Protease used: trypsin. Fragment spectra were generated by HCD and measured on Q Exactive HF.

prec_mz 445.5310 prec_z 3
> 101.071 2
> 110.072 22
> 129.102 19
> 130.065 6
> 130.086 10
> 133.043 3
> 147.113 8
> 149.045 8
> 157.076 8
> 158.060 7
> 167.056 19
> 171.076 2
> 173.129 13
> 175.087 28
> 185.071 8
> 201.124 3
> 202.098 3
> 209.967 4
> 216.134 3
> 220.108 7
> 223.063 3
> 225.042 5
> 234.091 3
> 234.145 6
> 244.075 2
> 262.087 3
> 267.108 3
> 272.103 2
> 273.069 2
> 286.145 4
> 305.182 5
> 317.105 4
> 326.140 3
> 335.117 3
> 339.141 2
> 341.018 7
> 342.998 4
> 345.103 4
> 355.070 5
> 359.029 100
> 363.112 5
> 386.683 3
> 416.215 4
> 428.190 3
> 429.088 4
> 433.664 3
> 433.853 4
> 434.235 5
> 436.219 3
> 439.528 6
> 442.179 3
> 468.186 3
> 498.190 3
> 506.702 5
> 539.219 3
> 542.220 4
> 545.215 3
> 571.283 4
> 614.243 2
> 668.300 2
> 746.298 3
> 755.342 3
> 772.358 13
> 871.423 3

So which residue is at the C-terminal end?
Lysine [K].

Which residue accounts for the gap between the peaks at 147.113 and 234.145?
A gap of 87.032 fits serine (S), residue mass 87.032.

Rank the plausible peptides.
* W[+15.9949]C[+57.0215]TVSNHEASK | 90%

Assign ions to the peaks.
110.072 [immonium H]; 129.102 [y_1-H2O]; 130.086 [y_1-NH3]; 133.043 [immonium C(cam)]; 147.113 [y_1]; 175.087 [a_1]; 216.134 [y_2-H2O]; 234.145 [y_2]; 286.145 [y_5²⁺]; 305.182 [y_3]; 335.117 [a_2]; 339.141 [int SNH]; 345.103 [b_2-H2O]; 363.112 [b_2]; 386.683 [y_7²⁺]; 416.215 [y_4-H2O]; 436.219 [y_8²⁺]; 439.528 [parent-H2O³⁺]; 442.179 [b_7-H2O²⁺]; 468.186 [int SNHE]; 506.702 [b_8-H2O²⁺]; 542.220 [b_9-H2O²⁺]; 545.215 [b_4-H2O]; 571.283 [y_5]; 668.300 [y_6-NH3]; 746.298 [b_6-H2O]; 772.358 [y_7]; 871.423 [y_8]

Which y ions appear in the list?
y1, y2, y3, y5, y7 and y8.

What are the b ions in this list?
b2.